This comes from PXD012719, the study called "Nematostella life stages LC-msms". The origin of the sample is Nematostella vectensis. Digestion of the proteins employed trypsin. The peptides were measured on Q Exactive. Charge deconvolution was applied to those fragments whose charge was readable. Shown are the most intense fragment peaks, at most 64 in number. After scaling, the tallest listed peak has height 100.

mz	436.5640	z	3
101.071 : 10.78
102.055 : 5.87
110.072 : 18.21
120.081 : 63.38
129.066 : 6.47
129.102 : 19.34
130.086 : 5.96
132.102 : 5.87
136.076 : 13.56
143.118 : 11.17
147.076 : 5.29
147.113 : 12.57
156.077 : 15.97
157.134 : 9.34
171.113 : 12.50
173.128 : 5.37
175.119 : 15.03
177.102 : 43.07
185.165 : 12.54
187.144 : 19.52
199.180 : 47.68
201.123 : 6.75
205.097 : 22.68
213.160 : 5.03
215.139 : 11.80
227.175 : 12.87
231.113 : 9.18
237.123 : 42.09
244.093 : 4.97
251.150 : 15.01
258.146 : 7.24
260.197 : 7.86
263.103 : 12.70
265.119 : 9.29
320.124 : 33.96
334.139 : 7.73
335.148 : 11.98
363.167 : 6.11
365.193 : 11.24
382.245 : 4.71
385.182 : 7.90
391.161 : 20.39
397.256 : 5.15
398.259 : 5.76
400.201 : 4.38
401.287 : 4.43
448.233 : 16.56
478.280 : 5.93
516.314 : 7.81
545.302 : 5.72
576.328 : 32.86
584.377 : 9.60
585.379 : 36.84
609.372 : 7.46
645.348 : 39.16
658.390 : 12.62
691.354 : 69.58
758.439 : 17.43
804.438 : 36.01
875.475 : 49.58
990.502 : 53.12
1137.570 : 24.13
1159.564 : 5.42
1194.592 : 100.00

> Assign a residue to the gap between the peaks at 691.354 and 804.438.
Gap 113.084: leucine or isoleucine (L/I), residue mass 113.084.

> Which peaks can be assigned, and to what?
y1 +R = 175.119; y2 +C[Carbamidomethyl] = 335.148; y3 +I = 448.233; y4 +K = 576.328; y5 +D = 691.354; y6 +I = 804.438; y7 +A = 875.475; y8 +D = 990.502; y9 +F = 1137.570; y10 +G = 1194.592; b2 +IG = 171.113; a2 = 143.118; int(GF-CO) = 177.102; int(GF) = 205.097; int(FD) = 263.103; int(GFD) = 320.124; int(FDA) = 334.139; int(GFDA) = 391.161; Imm-F = 120.081

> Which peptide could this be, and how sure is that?
IGFDAIDKIC[Carbamidomethyl]R
Match confidence: 99%

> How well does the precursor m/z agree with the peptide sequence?
m/z calculated: 436.5641. Resulting error: -0.1 ppm.

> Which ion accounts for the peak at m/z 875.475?
m/z 875.475 is labelled y7, which refers to the last 7 residues (AIDKICR), charge 1+.